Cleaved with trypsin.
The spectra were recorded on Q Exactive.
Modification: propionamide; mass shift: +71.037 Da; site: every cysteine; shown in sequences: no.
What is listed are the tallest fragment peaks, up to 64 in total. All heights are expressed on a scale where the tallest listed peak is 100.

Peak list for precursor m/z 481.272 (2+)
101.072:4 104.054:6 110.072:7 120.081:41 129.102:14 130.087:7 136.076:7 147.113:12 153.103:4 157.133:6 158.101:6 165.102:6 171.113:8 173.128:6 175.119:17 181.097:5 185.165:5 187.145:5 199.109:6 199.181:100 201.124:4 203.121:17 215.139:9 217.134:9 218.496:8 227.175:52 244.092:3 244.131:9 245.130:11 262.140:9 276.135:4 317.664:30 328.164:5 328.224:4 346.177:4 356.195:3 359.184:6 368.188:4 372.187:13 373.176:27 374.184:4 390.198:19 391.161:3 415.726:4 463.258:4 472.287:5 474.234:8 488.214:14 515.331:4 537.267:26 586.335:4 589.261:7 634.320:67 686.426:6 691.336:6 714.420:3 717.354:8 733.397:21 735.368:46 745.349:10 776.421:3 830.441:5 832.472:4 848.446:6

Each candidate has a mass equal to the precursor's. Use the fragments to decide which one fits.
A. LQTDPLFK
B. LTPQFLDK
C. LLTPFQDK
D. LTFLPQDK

Chosen: C (LLTPFQDK). Matched ions (b and y): 2 for A, 4 for B, 11 for C and 6 for D.

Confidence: secure
Labelled peaks:
101.072 immonium Q
120.081 immonium F
129.102 y1-H2O
130.087 y1-NH3
147.113 y1
171.113 int TP-CO
181.097 int TP-H2O
187.145 int LT-CO
199.109 int TP
199.181 a2
215.139 int LT
217.134 int PF-CO
227.175 b2
244.092 int QD
244.131 y2-H2O
245.130 int PF
262.140 y2
276.135 int FQ
317.664 y5^2
328.164 int TPF-H2O
328.224 b3
346.177 int TPF
359.184 y6-H2O^2
368.188 y6^2
372.187 y3-H2O
373.176 y3-NH3
390.198 y3
391.161 int FQD
415.726 y7-H2O^2
474.234 int TPFQ
488.214 int PFQD
537.267 y4
634.320 y5
717.354 y6-H2O
735.368 y6
830.441 y7-H2O
848.446 y7